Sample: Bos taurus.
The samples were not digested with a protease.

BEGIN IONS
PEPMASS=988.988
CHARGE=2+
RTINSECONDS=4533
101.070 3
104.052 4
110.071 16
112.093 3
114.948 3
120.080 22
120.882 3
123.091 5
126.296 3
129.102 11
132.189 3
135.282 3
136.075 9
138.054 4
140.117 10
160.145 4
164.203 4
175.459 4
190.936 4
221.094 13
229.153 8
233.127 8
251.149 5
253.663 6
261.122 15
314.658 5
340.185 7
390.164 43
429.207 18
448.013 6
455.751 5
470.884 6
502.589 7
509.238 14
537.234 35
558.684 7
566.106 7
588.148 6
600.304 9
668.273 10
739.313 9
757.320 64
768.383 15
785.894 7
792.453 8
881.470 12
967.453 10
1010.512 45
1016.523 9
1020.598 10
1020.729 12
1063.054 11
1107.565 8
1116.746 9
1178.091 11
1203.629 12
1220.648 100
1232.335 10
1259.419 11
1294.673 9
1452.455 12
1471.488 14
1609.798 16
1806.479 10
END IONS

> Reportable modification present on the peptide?
Nope.

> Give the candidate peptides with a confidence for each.
1. NGKEPELLEPIPYEFMA (confidence 0.99)

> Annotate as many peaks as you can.
imm. M	104.052
imm. F	120.080
imm. Y	136.075
y2	221.094
int PY-CO	233.127
int PY	261.122
int PEL	340.185
int PYE	390.164
b4	429.207
b5-NH3	509.238
int PYEF	537.234
int PIPYE	600.304
int PYEFM	668.273
y6-H2O	739.313
y6	757.320
b7	768.383
b8	881.470
y8	967.453
b9	1010.512
b10	1107.565
b11-NH3	1203.629
b11	1220.648
b14	1609.798

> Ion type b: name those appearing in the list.
b4, b7, b8, b9, b10, b11 and b14.

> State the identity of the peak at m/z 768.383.
Identity of m/z 768.383: b7 - the first 7 residues (NGKEPEL), charge 1+.

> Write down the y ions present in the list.
y2, y6 and y8.

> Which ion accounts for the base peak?
m/z 1220.648 is labelled b11, which refers to the first 11 residues (NGKEPELLEPI), charge 1+.